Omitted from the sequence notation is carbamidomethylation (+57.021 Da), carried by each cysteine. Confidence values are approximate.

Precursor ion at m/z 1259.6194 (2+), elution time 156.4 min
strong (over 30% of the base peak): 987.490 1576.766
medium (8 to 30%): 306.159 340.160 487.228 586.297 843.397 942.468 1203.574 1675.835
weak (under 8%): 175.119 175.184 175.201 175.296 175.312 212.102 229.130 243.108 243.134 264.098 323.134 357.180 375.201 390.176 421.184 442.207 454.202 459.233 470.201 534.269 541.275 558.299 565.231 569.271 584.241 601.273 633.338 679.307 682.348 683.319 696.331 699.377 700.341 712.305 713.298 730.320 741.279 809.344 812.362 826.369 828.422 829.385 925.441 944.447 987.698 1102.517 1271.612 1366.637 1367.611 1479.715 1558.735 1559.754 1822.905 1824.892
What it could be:
1. IENPNQFVPLYTDPQEVLDMR (prob. 99%)
Precursor error: +1.3 ppm
Explained intensity: 79%
Backbone bonds with an ion: 15 of 20
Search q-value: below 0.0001
Protein's organism: Mus musculus
Neutral mass: 2517.224 Da
Assigned peaks:
y(13) 1576.77
y(8) 987.49
y(2) 306.16
internal-PNQ 340.16
internal-PNQF 487.23
y(14) 1675.84
internal-PNQFV 586.30
b(7) 843.40
b(8) 942.47
y(10) 1203.57
y(15) 1822.91
internal-NP 212.10
b(8)-NH3 925.44
b(7)-NH3 826.37
y(11) 1366.64
b(3) 357.18
internal-NPNQ 454.20
b(6)-NH3 679.31
b(2) 243.13
y(9) 1102.52
y(4) 534.27
y(13)-NH3 1559.75
y(5) 633.34
b(6) 696.33
y(3) 421.18
y(12) 1479.72
y(1) 175.12
internal-NQ 243.11
internal-QFV 375.20
internal-NQF 390.18

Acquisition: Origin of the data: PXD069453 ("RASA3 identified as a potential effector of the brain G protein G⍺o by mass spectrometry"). The sample comes from Mus musculus. Sample conditions: material: whole brain lysate immunoprecipitate; treatment: anti-Gαo IP, GDP; dose: 100 µM nucleotide; extract: gel plug in-gel tryptic digest. Digestion enzyme: trypsin. MS2 spectra: HCD, acquired on Q Exactive Plus.